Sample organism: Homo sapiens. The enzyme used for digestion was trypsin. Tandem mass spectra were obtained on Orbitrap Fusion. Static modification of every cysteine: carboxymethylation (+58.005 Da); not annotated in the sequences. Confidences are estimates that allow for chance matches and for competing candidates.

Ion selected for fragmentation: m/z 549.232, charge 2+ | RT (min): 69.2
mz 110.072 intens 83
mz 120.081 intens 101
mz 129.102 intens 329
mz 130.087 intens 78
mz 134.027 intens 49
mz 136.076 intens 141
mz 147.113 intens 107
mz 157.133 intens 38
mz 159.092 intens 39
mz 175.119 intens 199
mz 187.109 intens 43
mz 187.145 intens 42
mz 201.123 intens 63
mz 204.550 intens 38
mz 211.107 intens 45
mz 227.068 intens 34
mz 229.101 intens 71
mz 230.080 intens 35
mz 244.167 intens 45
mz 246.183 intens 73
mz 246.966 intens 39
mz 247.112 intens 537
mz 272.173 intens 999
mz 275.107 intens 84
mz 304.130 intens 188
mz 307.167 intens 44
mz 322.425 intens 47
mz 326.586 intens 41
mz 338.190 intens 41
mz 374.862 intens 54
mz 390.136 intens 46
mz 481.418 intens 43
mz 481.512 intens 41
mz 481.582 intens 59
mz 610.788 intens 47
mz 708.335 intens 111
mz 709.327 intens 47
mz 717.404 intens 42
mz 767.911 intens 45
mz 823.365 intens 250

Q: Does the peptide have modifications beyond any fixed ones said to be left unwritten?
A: No modifications to list.

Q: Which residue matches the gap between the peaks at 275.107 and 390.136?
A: Gap: 115.029 | Match: aspartate (D) | Residue mass: 115.027

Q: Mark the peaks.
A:
y1 +R: 175.119
y2 +P: 272.173
y6: 708.335
y7 +D: 823.365
b2 +CL: 275.107
b3 +D: 390.136
a1: 134.027
a2: 247.112
Y immonium: 136.076

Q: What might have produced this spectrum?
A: CLDSAYDPR - 95%

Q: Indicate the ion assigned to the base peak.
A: What appears at m/z 272.173 is y2, namely the last 2 residues (PR), charge 1+.